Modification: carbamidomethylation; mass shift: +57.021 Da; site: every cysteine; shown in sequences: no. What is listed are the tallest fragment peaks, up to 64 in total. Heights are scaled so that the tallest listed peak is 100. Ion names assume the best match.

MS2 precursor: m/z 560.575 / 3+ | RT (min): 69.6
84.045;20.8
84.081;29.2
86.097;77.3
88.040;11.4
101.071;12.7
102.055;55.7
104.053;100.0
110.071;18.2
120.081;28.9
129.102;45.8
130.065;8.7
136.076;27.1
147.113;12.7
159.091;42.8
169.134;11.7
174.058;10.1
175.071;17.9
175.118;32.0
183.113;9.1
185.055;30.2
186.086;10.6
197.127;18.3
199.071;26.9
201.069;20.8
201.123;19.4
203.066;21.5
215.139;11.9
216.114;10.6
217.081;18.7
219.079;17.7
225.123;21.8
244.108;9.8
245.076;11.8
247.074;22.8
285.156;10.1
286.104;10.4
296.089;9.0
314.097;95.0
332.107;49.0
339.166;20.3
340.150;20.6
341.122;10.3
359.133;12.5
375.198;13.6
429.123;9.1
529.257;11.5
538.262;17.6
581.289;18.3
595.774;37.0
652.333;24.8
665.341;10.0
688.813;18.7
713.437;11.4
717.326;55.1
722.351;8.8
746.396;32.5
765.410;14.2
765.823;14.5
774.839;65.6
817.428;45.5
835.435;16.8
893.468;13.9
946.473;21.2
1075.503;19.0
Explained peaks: 84.05 immonium E-H2O | 84.08 immonium K-NH3 | 88.04 immonium D | 102.06 immonium E | 104.05 immonium M | 159.09 immonium W | 175.12 y1 | 219.08 a2 | 247.07 b2 | 359.13 int DGW | 375.20 y3 | 529.26 y9-H2O^2+ | 538.26 y9^2+ | 595.77 y10^2+ | 688.81 y11^2+ | 717.33 y12^2+ | 746.40 y6 | 774.84 y13^2+ | 817.43 y7 | 946.47 y8
Best candidate: MDGWDEEAGKWAER (0.99)
PTMs: none
Formula: C72H102N20O25S
Bonds covered: 10 of 13
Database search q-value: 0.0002
Protein: Dissimilatory-type sulfite reductase subunit alpha (dsrA, A0A9E4T8D3)
Location: 322-335
Observed mass: 1678.703 Da

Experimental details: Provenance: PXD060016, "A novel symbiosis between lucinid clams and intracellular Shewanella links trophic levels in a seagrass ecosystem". Metaproteomic study of gill tissue from the lucinid clam Loripes orbiculatus collected in intertidal seagrass meadows at two sites, characterising the sulfur-oxidizing symbiont and a novel intracellular Shewanella symbiont. Twenty specimens (10 per site) were analysed. Gill proteins extracted in SDT buffer and digested with trypsin by FASP; 800 ng of peptides separated on a 75 cm C18 column with a 140 min gradient; Q Exactive HF data-dependent top-15 HCD acquisition. Experimental condition: organism: Loripes orbiculatus with symbionts (Candidatus Thiodiazotropha taylori, Shewanella sp.); material: gill tissue; setting: intertidal seagrass sediment. Proteolytic enzyme: trypsin. Spectra were recorded on Q Exactive HF using HCD fragmentation.